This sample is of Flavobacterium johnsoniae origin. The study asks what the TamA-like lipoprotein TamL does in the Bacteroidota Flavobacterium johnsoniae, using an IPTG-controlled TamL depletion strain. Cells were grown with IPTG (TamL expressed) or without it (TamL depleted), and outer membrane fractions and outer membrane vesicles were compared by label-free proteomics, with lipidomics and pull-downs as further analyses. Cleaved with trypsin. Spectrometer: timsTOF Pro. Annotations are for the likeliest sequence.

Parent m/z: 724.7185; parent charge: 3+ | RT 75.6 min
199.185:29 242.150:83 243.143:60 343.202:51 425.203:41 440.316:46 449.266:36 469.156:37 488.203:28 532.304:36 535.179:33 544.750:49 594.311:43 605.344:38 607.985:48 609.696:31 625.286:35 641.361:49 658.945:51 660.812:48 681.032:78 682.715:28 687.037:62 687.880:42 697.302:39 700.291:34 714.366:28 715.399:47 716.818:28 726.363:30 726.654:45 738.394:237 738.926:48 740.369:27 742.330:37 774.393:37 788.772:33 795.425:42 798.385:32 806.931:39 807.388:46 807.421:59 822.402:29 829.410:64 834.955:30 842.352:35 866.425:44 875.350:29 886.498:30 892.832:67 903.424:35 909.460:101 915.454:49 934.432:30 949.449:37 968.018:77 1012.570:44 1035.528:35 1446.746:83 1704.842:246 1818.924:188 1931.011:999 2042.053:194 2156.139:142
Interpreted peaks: b2 242.150; y12^2 738.394; y15^2 909.460; y14 1704.842; y16 1931.011; y17-17 2042.053
Proposed peptide: LQIIDNPGFYIGKEYFVR (0.60); alternatively none of these (0.40)
Observed mass: 2171.134 Da